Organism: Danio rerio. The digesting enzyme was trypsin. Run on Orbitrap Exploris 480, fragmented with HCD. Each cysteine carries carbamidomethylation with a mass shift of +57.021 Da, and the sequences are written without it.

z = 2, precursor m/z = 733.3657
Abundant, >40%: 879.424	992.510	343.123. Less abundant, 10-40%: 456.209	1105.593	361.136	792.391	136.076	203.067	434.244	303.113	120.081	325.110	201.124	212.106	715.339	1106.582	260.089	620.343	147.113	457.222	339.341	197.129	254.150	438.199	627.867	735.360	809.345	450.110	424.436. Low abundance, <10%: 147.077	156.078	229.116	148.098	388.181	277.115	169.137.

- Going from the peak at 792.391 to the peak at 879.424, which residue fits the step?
  Peak-to-peak difference 87.033; matches serine (S), residue mass 87.032.

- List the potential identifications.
  SDGTIISGDSVGMVK
Posterior probability: 0.99

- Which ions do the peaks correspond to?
  147.11 = y1+; 434.24 = y4+; 620.34 = y6+; 792.39 = y8+; 879.42 = y9+; 992.51 = y10+; 1105.59 = y11+; 203.07 = b2+; 260.09 = b3+; 361.14 = b4+; 388.18 = y8-NH3++; 343.12 = b4-H2O+; 456.21 = b5-H2O+; 201.12 = internal IS

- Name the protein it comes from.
  Cirrhosis, autosomal recessive 1A (Cirhin) (utp4, Q6P125), residues 204 to 218.

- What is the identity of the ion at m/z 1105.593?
  m/z 1105.593 represents y11+, namely the last 11 residues (IISGDSVGMVK), charge 1+.